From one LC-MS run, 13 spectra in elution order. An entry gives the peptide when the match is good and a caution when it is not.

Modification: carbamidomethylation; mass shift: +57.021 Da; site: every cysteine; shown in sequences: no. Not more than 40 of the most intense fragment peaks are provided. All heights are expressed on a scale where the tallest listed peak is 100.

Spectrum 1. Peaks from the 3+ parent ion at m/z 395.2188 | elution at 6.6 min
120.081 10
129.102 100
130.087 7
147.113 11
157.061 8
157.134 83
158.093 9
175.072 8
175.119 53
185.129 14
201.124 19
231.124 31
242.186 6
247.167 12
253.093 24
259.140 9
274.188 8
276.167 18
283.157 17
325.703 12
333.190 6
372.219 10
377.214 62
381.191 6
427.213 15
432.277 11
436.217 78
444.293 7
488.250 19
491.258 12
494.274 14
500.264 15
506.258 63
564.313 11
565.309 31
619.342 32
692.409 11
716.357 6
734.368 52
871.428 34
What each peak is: no assignments
Best hit: none found

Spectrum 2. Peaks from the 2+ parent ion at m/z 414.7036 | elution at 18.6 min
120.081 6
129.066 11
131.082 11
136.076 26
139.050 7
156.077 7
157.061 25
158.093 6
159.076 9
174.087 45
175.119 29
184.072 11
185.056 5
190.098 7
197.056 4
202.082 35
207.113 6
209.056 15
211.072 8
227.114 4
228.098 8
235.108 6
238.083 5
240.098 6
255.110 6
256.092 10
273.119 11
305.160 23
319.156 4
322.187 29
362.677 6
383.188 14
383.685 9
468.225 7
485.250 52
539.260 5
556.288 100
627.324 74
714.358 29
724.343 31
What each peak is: 175.119 -> y1, 322.187 -> y2, 485.250 -> y3, 556.288 -> y4, 627.324 -> y5, 714.358 -> y6, 202.082 -> b2, 273.119 -> b3, 158.093 -> y1-NH3, 305.160 -> y2-NH3, 468.225 -> y3-NH3, 539.260 -> y4-NH3, 184.072 -> b2-H2O, 185.056 -> b2-NH3, 255.110 -> b3-H2O, 256.092 -> b3-NH3, 174.087 -> a2, 131.082 -> internal SA-CO, 159.076 -> internal SA, 207.113 -> internal AY-CO, 235.108 -> internal AY, 120.081 -> imm(F), 136.076 -> imm(Y)
Best hit: NSAAYFR
Probability: 99%
Modifications: none

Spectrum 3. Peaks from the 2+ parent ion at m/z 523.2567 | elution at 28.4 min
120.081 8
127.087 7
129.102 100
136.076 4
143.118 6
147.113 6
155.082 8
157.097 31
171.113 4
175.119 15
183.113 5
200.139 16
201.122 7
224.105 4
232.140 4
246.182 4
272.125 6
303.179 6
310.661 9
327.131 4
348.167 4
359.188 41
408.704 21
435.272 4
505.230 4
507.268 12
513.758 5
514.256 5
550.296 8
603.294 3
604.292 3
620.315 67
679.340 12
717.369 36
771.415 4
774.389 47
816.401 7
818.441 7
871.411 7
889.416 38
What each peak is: 175.119 -> y1, 232.140 -> y2, 303.179 -> y3, 507.268 -> y5, 620.315 -> y6, 310.661 -> y6²⁺, 717.369 -> y7, 359.188 -> y7²⁺, 774.389 -> y8, 889.416 -> y9, 157.097 -> b2, 272.125 -> b3, 603.294 -> y6-NH3, 129.102 -> a2, 514.256 -> precursor-H2O²⁺, 127.087 -> internal GP-CO, 155.082 -> internal GP, 120.081 -> imm(F)
Best hit: GVDGPP[+15.9949]GFAGR
Probability: 65%
Not ruled out: GDVGPP[+15.9949]GFAGR [10%]
Two adjacent residues could be the other way round.

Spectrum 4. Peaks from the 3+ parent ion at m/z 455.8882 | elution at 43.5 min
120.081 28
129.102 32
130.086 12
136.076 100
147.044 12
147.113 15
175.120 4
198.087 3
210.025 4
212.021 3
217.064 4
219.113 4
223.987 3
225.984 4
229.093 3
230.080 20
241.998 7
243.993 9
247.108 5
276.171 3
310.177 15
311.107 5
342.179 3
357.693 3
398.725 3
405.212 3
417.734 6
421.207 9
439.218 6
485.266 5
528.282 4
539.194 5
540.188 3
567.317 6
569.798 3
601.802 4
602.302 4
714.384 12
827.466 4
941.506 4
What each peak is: no assignments
Best hit: unassigned

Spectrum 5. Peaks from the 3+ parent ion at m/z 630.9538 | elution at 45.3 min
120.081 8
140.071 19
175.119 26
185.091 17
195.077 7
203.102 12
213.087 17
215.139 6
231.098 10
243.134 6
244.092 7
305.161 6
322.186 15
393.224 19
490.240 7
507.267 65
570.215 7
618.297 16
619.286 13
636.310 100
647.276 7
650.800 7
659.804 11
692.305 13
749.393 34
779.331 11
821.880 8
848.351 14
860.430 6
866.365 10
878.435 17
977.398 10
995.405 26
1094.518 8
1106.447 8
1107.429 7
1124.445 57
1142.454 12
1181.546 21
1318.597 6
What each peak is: no assignments
Best hit: no peptide assigned

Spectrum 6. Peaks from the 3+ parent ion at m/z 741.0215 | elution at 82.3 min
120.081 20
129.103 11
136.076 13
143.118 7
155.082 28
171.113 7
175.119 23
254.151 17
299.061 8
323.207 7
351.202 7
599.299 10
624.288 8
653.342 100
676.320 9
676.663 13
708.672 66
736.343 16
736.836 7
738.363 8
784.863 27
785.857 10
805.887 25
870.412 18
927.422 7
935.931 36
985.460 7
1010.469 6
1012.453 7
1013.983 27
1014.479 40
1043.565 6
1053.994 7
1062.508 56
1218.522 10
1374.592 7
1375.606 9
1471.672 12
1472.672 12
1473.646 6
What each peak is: 175.119 -> y1, 653.342 -> y5, 599.299 -> y10²⁺, 805.887 -> y13²⁺, 870.412 -> y14²⁺, 935.931 -> y15²⁺, 985.460 -> y16²⁺, 1013.983 -> y17²⁺, 676.320 -> y17³⁺, 1062.508 -> y18²⁺, 708.672 -> y18³⁺, 351.202 -> b4, 784.863 -> b14²⁺, 927.422 -> y15-NH3²⁺, 1053.994 -> y18-NH3²⁺, 323.207 -> a4, 155.082 -> internal PG, 254.151 -> internal PGV, 120.081 -> imm(F), 1014.479 -> y17²⁺ iso1
Best hit: PPGVMEHFETATRDPSFFR
Probability: 99%
Modifications: none

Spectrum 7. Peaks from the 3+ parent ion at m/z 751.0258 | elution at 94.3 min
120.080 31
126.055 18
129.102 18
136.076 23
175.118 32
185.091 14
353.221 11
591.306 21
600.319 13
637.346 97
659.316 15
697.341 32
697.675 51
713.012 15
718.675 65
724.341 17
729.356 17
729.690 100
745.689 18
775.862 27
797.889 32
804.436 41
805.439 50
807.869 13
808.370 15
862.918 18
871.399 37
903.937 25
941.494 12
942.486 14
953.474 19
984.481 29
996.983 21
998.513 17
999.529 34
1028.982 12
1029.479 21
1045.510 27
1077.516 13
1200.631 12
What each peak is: 175.118 -> y1, 637.346 -> y5, 591.306 -> y10²⁺, 729.356 -> y12²⁺, 797.889 -> y13²⁺, 1028.982 -> y17²⁺, 1077.516 -> y18²⁺, 718.675 -> y18³⁺, 807.869 -> b14²⁺, 996.983 -> y17-CH4SO²⁺, 1045.510 -> y18-CH4SO²⁺, 729.690 -> precursor-CH4SO³⁺, 120.080 -> imm(F), 808.370 -> b14²⁺ iso1, 1029.479 -> y17²⁺ iso1
Best hit: PPSVM[+15.9949]EHFETATRDPAFFR
Probability: 90%
Modifications: oxidation on M5

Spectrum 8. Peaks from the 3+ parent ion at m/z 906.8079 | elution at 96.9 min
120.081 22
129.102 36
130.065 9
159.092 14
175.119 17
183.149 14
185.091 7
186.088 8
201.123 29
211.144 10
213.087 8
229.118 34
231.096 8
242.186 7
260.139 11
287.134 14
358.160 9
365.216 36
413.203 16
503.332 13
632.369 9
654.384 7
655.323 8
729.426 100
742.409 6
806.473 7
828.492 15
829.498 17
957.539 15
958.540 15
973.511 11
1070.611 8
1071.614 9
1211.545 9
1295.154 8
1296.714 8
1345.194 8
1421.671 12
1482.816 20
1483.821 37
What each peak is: 1211.545 -> y11, 1421.671 -> y13, 1295.154 -> y24²⁺, 973.511 -> b9, 129.102 -> y1-H2O, 211.144 -> b2-NH3, 120.081 -> imm(F)
Best hit: KVGYNPNTVPIIPISGFNGDNMLEK selected as M+1
Probability: 60%

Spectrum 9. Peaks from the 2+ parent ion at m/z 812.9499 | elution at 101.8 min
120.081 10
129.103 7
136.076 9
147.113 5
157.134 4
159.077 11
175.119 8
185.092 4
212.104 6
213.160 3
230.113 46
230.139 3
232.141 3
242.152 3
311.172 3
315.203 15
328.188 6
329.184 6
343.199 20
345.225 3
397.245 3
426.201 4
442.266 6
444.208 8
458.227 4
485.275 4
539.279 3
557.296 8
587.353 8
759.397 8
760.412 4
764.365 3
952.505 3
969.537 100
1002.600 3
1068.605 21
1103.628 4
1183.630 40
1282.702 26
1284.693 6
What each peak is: no assignments
Best hit: no reliable match

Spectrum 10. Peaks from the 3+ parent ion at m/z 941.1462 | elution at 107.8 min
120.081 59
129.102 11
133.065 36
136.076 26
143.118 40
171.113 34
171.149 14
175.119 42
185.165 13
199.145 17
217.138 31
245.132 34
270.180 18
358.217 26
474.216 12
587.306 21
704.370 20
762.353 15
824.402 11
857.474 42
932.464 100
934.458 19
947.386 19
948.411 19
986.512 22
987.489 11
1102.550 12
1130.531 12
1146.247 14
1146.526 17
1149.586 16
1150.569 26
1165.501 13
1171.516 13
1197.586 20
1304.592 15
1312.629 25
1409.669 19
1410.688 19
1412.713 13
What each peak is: no assignments
Best hit: not identified

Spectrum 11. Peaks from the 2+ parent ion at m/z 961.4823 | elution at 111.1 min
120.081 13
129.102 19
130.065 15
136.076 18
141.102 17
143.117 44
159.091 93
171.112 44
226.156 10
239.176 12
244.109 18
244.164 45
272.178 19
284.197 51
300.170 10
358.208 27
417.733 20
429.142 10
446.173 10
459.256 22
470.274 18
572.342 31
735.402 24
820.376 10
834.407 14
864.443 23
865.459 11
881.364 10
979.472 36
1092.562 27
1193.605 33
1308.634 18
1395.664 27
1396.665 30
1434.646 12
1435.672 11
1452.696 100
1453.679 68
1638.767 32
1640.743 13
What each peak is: 244.164 -> y2, 358.208 -> y3, 459.256 -> y4, 572.342 -> y5, 735.402 -> y6, 864.443 -> y7, 979.472 -> y8, 1092.562 -> y9, 1193.605 -> y10, 1308.634 -> y11, 171.112 -> b2, 129.102 -> y1-H2O, 226.156 -> y2-H2O, 143.117 -> a2, 244.109 -> internal WG, 136.076 -> imm(Y), 159.091 -> imm(W)
Best hit: GITWGPDTLDEYLTNPK selected as M+2
Probability: 90%
Modifications: none

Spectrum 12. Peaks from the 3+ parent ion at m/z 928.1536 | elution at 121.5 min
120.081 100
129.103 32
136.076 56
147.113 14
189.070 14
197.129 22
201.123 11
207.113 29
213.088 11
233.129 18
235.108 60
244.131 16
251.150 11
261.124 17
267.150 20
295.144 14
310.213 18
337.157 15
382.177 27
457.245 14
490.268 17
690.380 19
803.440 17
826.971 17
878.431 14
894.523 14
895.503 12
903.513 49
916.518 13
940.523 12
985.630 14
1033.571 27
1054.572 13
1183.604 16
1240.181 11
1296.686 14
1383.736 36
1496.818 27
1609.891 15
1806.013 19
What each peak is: 147.113 -> y1, 985.630 -> y8, 1296.686 -> y22²⁺, 189.070 -> b2, 129.103 -> y1-H2O, 136.076 -> imm(Y)
Best hit: MGLTEYQAVKEMQ[+0.9840]DGILELIKLEK selected as M+2
Probability: 30%
Not ruled out: MGLTEYQ[+0.9840]AVKEMQDGILELIKLEK selected as M+2 [30%]

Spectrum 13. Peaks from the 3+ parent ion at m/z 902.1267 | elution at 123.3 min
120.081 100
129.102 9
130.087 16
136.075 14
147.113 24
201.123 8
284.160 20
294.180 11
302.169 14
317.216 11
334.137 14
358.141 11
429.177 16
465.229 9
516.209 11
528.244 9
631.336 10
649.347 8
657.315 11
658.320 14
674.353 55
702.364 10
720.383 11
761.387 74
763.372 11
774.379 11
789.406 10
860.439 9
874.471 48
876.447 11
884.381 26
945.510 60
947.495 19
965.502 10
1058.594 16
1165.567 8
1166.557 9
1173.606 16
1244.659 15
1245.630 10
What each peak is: 147.113 -> y1, 317.216 -> y3, 674.353 -> y6, 761.387 -> y7, 874.471 -> y8, 945.510 -> y9, 1058.594 -> y10, 1173.606 -> y11, 1244.659 -> y12, 302.169 -> b3, 465.229 -> b4, 649.347 -> b6, 720.383 -> b7, 965.502 -> b10, 1165.567 -> b12, 129.102 -> y1-H2O, 130.087 -> y1-NH3, 657.315 -> y6-NH3, 284.160 -> b3-H2O, 631.336 -> b6-H2O, 789.406 -> b8-H2O, 860.439 -> b9-H2O, 947.495 -> b10-H2O, 201.123 -> internal SL, 334.137 -> internal FAD, 358.141 -> internal PME, 429.177 -> internal PMEA, 528.244 -> internal PMEAV, 120.081 -> imm(F), 136.075 -> imm(Y), 658.320 -> y6-NH3 iso1
Best hit: TSLYLAASASAEFFADIALSPMEAVK selected as M+1
Probability: 99%
Modifications: none

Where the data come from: The peptides result from digestion with trypsin. Acquired on Q Exactive HF.